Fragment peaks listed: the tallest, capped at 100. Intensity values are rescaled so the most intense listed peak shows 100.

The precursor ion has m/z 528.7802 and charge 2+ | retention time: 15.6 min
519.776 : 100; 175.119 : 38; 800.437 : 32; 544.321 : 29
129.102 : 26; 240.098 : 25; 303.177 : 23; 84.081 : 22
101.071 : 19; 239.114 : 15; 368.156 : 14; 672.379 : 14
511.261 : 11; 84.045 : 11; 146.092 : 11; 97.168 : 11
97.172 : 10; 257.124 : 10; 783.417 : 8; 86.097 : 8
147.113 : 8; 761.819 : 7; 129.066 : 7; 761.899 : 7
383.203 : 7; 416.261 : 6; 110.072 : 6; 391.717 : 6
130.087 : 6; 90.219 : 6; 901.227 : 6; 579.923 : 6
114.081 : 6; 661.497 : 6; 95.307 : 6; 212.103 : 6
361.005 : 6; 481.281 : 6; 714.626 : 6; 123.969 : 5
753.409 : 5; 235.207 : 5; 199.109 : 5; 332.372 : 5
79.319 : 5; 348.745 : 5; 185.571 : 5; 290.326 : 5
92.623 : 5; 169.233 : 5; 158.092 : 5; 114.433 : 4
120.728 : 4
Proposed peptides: {"QQQQQIQR": "95%", "QQQQQLQR": "5%"}
Mods: none
Chemical formula: C42H73N17O15
Calculated mass: 1055.5472 Da
Error: -1.3 ppm
Share of listed intensity explained: 57%
Bond coverage: 6 of 7
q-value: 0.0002
Order not fixed by the main ion series: none
Fragment ions, assuming the first: imm. Q-NH3 = 84.045, imm. L/I = 86.097, a1+ = 101.071, y1-NH3+ = 158.092, y1+ = 175.119, b2-H2O+ = 239.114, b2-NH3+ = 240.098, b2+ = 257.124, y2+ = 303.177, b3-NH3+ = 368.156, y3+ = 416.261, prec-H2O++ = 519.776, y4+ = 544.321, y5+ = 672.379, y6-NH3+ = 783.417, y6+ = 800.437

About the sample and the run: Material from Drosophila melanogaster was analysed. Recorded for this sample: strain: S2R+; material: cells; genotype: control knockdown (lacZ dsRNA). Cleaved with trypsin. Precursors were fragmented using HCD; instrument: Q Exactive Plus.